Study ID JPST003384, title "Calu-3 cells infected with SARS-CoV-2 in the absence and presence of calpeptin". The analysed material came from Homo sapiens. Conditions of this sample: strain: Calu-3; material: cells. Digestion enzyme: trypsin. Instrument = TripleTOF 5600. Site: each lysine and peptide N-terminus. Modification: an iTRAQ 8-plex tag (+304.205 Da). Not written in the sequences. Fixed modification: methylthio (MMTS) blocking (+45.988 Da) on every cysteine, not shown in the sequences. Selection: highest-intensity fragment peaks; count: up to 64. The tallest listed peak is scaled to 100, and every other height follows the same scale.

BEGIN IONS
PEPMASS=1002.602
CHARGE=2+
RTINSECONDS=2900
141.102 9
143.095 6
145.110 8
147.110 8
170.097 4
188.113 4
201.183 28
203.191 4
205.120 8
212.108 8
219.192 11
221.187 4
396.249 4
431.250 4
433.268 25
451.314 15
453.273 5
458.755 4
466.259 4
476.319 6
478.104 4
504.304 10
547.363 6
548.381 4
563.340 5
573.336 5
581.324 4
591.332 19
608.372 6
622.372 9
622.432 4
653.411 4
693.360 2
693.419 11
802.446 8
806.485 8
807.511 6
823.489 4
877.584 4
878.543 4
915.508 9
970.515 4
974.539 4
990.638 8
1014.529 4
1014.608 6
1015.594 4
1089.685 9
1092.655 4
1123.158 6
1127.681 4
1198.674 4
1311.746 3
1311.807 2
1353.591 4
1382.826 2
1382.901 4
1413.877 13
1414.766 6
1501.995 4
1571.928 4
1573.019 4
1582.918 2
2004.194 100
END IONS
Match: QASPNIVIALAGNK (confident, 99%)
Elemental formula: C75[13C]14H154N24[15N]2O25
Calculated monoisotopic mass: 2003.1989 Da
Intensity explained: 56%
Bond coverage: 11 of 13
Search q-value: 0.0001
From protein: Ras-related protein Rab-5C (RAB5C, P51148)
Residues: 122-135
Organism: Homo sapiens
Stretches of unproven order: P4-N5, G12-N13
Fragment matches: 451.314 is y1; 622.372 is y3; 693.419 is y4; 806.485 is y5; 990.638 is y7; 1089.685 is y8; 1413.877 is y11; 1571.928 is y13; 433.268 is b1; 504.304 is b2; 591.332 is b3; 802.446 is b5; 915.508 is b6; 1014.608 is b7; 1127.681 is b8; 1311.807 is b10; 1382.826 is b11; 573.336 is b3-H2O; 476.319 is a2; 563.340 is a3; 2004.194 is p; 608.372 is int(PNIVIA)